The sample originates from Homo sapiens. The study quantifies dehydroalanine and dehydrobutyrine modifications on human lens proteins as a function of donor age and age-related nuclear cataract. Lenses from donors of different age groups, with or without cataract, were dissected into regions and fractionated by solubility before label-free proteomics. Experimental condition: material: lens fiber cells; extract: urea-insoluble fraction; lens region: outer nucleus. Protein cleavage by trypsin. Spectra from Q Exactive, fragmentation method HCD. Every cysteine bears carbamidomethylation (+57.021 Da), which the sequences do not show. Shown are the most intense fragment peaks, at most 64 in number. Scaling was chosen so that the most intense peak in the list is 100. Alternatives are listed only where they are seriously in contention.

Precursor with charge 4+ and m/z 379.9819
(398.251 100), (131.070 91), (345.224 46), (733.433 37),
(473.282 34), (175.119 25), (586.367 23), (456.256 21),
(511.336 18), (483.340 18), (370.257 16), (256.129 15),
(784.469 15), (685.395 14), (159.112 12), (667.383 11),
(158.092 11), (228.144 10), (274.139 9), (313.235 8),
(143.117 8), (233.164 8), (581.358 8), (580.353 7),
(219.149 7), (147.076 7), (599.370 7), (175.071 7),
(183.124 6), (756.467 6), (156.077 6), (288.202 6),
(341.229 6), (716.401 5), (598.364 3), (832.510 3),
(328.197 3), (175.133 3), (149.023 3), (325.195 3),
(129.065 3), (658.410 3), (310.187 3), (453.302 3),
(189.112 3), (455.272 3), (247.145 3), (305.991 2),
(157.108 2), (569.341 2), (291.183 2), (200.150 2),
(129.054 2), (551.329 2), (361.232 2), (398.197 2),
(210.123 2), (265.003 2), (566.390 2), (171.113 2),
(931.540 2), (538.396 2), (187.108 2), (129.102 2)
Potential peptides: {"RALGISSVFLQGLR": "confident"}
Calculated mass: 1515.8885 Da | Precursor mass error: +6.5 ppm | Intensity explained: 76% | Cleavages seen: 12 of 13 | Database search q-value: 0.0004 | Species: Homo sapiens | Measured neutral mass: 1515.898 Da | Order not shown by the fragments: R1-A2
What each peak is:
b4	398.251
y3	345.224
y6	733.433
y4	473.282
y1	175.119
y5	586.367
y4-NH3	456.256
b5	511.336
a5	483.340
a4	370.257
SSV-H2O internal	256.129
b8	784.469
b7	685.395
SV-CO internal	159.112
b7-H2O	667.383
y1-NH3	158.092
b2	228.144
SSV internal	274.139
a3	313.235
LG-CO internal	143.117
b6-H2O	580.353
VF-CO internal	219.149
SS-CO internal	147.076
SS internal	175.071
a8	756.467
y2	288.202
b3	341.229
y6-NH3	716.401
b6	598.364
y7	832.510
y3-NH3	328.197
y4-H2O	455.272
VF internal	247.145
y1-H2O	157.108
y5-NH3	569.341
a2	200.150
y10-H2O++	551.329
LG internal	171.113
b9	931.540
SV internal	187.108